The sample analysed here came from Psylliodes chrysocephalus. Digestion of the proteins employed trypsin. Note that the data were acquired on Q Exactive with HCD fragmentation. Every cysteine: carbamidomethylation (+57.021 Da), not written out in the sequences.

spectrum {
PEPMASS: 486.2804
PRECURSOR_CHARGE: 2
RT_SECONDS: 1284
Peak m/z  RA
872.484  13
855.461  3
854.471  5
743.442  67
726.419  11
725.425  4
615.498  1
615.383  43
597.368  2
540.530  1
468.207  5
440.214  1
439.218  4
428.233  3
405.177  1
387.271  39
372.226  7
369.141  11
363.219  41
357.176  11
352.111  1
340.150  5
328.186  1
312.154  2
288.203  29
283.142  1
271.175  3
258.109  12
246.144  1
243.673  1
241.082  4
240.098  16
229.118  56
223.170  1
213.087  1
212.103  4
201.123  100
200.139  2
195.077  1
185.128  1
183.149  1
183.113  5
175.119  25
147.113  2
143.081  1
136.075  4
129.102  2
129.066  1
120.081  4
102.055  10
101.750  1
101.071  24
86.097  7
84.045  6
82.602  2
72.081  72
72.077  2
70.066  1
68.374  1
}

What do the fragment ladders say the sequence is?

Precursor m/z 486.2804, charge 2+, neutral mass 970.546 Da.

Reading the y ions from the C-terminus, with water plus a proton (19.018) as the start:
y1 175.119: +156.101 = R
y2 288.203: +113.084 = L/I
y3 387.271: +99.068 = V
y5 615.383: +228.112 = possibly D + L/I, or E + V, or M + P
y6 743.442: +128.059 = Q
y7 872.484: +129.042 = E
From the last y ion up to MH+: 99.07 = V

b series, N-terminal residue first, counted from a proton (1.007):
b2 229.118: +228.111 = possibly D + L/I, or E + V, or M + P
b3 357.176: +128.058 = Q

So far the sequence reads VEQ[228.112 Da]VLR, with masses in place of the unread parts. Any L could be I.

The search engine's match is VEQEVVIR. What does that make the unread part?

EV accounts for the 228.112 gap (calc. 228.111).
Peptide mass: 970.545 Da (calculated).

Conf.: 99%
Interpreted peaks: y1 at 175.119, y2 at 288.203, y3 at 387.271, y4^2 at 243.673, y5 at 615.383, y6 at 743.442, y6^2 at 372.226, y7 at 872.484, b2 at 229.118, b3 at 357.176, y2-NH3 at 271.175, y5-H2O at 597.368, y6-H2O at 725.425, y6-NH3 at 726.419, y6-H2O^2 at 363.219, y7-H2O at 854.471, y7-NH3 at 855.461, y7-NH3^2 at 428.233, b3-NH3 at 340.150, b4-H2O at 468.207, a2 at 201.123, int EQ-H2O at 240.098, int EQ at 258.109, int EVV at 328.186, imm V at 72.081, imm E-H2O at 84.045, imm L/I at 86.097, imm Q at 101.071, imm E at 102.055